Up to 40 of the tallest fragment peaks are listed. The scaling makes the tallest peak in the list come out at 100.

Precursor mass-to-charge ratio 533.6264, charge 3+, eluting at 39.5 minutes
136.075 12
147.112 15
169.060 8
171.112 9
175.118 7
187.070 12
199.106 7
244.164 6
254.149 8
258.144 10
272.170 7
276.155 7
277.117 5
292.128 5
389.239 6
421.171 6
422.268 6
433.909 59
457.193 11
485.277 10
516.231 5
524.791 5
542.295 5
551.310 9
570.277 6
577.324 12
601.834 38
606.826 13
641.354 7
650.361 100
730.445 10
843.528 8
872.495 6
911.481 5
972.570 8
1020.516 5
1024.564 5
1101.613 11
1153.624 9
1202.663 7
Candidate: EGLPTEEIKNVLEK
Est. probability: 99%
Theoretical neutral mass: 1597.8563 Da | Explained intensity: 72% | Backbone bonds with an ion: 10 of 13 | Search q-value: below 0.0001 | Taxon: Homo sapiens
Fragment matches:
136.075 12 ?
147.112 15 y1+
169.060 8 b2-H2O+
171.112 9 int. GL
175.118 7 ?
187.070 12 b2+
199.106 7 int. PT
244.164 6 ?
254.149 8 ?
258.144 10 y2-H2O+
272.170 7 ?
276.155 7 y2+
277.117 5 ?
292.128 5 ?
389.239 6 y3+
421.171 6 ?
422.268 6 y7++
433.909 59 y11+++
457.193 11 int. PTEE
485.277 10 ?
516.231 5 ?
524.791 5 ?
542.295 5 ?
551.310 9 y9++
570.277 6 int. PTEEI
577.324 12 ?
601.834 38 y10++
606.826 13 ?
641.354 7 y11-H2O++
650.361 100 y11++
730.445 10 y6+
843.528 8 y7+
872.495 6 ?
911.481 5 ?
972.570 8 y8+
1020.516 5 ?
1024.564 5 ?
1101.613 11 y9+
1153.624 9 ?
1202.663 7 y10+

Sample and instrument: Sample: Homo sapiens. Flag immunoprecipitation-mass spectrometry was used to find proteins that interact with CDK4, seeking deubiquitinases that control CDK4 stability. HEK-293T cells were transfected with Flag-tagged CDK4 or an empty Flag vector and the anti-Flag pull-downs were compared. Recorded for this sample: strain: HEK-293T; material: cells; genotype: Flag empty vector; treatment: anti-Flag immunoprecipitation; time: 48 h after transfection; extract: Flag M2-agarose pull-down, SDS-PAGE. Digestion protease: trypsin. Setup: Orbitrap Fusion Lumos, HCD.